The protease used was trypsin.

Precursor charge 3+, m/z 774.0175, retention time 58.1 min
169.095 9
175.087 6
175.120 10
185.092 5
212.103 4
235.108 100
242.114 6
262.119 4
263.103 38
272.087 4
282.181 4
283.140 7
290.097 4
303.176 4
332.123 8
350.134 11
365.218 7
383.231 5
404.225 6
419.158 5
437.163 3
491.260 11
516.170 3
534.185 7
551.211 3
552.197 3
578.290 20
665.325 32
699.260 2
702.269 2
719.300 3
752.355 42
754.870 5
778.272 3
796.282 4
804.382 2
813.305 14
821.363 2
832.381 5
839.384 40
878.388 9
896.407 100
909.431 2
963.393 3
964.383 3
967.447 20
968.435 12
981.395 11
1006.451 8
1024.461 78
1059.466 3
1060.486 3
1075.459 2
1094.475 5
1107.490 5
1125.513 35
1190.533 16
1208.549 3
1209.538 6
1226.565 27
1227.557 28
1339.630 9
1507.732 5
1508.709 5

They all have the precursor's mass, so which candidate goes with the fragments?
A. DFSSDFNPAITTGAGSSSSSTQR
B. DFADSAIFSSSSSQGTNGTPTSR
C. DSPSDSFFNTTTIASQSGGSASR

Option A, DFSSDFNPAITTGAGSSSSSTQR. Matches among the b and y ions: 23 for A, 2 for B and 2 for C.

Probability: 0.99
Identified fragments: y1 175.120 | internal-NP 212.103 | a2 235.108 | internal-FN 262.119 | b2 263.103 | internal-SSD-H2O 272.087 | internal-PAI 282.181 | internal-NPA 283.140 | internal-SSD 290.097 | y2 303.176 | b3-H2O 332.123 | b3 350.134 | internal-PAIT 383.231 | y3 404.225 | b4-H2O 419.158 | b4 437.163 | y4 491.260 | b5-H2O 534.185 | b5 552.197 | y5 578.290 | y6 665.325 | b6 699.260 | y7 752.355 | b7-NH3 796.282 | b7 813.305 | y8-H2O 821.363 | y8 839.384 | y9-H2O 878.388 | y9 896.407 | b9-H2O 963.393 | b9-NH3 964.383 | y10 967.447 | b9 981.395 | y11-H2O 1006.451 | y11 1024.461 | b10 1094.475 | y12-H2O 1107.490 | y12 1125.513 | y13-H2O 1208.549 | y13-NH3 1209.538 | y13 1226.565 | y13+i 1227.557 | y14 1339.630 | y16 1507.732